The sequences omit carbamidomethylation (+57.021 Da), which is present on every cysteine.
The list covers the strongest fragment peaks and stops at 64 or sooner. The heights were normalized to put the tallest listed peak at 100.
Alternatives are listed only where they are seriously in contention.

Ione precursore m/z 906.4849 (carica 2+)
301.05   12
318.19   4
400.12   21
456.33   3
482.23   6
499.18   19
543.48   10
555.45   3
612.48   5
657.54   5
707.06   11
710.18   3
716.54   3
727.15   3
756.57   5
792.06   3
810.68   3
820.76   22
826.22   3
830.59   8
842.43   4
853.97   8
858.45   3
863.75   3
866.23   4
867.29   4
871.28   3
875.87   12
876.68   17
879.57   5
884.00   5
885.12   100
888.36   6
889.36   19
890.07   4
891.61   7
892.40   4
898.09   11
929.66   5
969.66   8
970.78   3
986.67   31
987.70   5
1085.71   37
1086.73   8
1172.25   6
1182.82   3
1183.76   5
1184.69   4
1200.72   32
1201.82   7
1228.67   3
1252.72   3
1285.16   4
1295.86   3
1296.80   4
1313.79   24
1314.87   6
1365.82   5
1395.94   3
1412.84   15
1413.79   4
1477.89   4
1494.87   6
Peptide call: [Carbamyl]-EGAVVIDVGVNRLENGK
Probability: 0.90
Modified residues: carbamylation on the N-terminus
Chemical formula: C76H130N24O27
Calculated monoisotopic mass: 1810.9537 Da
Mass error: +0.8 ppm
Bonds covered: 14 of 16
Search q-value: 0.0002
Ions assigned:
1085.71 → y10
1200.72 → y11
986.67 → y9
1313.79 → y12
820.76 → y16 2+
400.12 → b4
499.18 → b5
1412.84 → y13
301.05 → b3
707.06 → y13 2+
543.48 → y10 2+
830.59 → y7
969.66 → y9-NH3
1086.73 → y10 iso1
1201.82 → y11 iso1
1314.87 → y12 iso1
987.70 → y9 iso1
657.54 → y12 2+
612.48 → b6
929.66 → y8
1183.76 → y11-NH3
1365.82 → b13
756.57 → y14 2+
1296.80 → y12-NH3
1184.69 → y11-NH3 iso1
318.19 → y3
1477.89 → b14-NH3
1413.79 → y13 iso1
716.54 → y6
1295.86 → y12-H2O
1252.72 → b12
970.78 → y9-NH3 iso1
792.06 → y15 2+

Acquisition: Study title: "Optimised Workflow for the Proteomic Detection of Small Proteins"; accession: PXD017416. Material from Bacillus subtilis subsp. subtilis str. 168 was analysed. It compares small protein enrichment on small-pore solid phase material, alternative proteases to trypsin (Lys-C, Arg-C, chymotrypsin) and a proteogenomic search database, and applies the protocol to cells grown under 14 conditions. The sample: strain: 168 trp+; material: cells; extract: Lys-C digest; method: LTQ Orbitrap Elite, CID. The protease here was trypsin. How were the ions fragmented? By CID. Low-resolution MS/MS; allow 0.5 m/z on fragment masses.